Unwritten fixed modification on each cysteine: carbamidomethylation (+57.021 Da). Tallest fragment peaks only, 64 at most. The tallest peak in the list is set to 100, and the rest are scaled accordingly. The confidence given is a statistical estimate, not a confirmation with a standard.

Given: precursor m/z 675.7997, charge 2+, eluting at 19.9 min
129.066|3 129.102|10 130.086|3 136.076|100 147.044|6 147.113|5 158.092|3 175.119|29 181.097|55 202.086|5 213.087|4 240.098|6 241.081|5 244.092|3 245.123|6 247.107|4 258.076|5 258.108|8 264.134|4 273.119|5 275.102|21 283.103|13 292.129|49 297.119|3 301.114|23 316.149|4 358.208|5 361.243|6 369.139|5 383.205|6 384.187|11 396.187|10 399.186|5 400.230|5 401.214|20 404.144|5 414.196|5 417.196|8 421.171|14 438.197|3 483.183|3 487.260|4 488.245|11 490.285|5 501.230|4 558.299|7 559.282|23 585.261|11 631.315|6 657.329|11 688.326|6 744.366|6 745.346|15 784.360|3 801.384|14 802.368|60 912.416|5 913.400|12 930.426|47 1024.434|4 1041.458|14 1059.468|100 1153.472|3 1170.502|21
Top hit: YQEQGGEASPQ[Deamidated]R [very high]
Modifications: deamidation on Q11 | Chemical formula: C55H83N17O23 | Mass error: +0.1 ppm | Intensity explained: 69% | Source protein: Drebrin-like protein (DBNL, Q9UJU6) | Position in protein: 224-235 | Protein's organism: Homo sapiens | Observed mass: 1349.585 Da | Stretches of unproven order: Y1-Q2, P10-Q11
Fragment ions:
  136.076 imm Y
  158.092 y1-NH3
  175.119 y1
  240.098 int. QE-H2O
  244.092 int. GGE
  258.108 int. QE
  264.134 a2
  275.102 b2-NH3
  292.129 b2
  383.205 y3-H2O
  384.187 y3-NH3
  401.214 y3
  404.144 b3-NH3
  421.171 b3
  488.245 y4
  559.282 y5
  585.261 y11-H2O^2
  688.326 y6
  745.346 y7
  784.360 y8-H2O
  802.368 y8
  912.416 y9-H2O
  913.400 y9-NH3
  930.426 y9
  1041.458 y10-H2O
  1059.468 y10
  1170.502 y11-NH3

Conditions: Derived from Homo sapiens. The sample: clinical group: histologically normal; time: adult; material: platelets; extract: SDS-PAGE gel protein fractionation; method: gel fractionation, LTQ Orbitrap Elite; fraction: 10. Protein cleavage by trypsin. The method of fragmentation was HCD.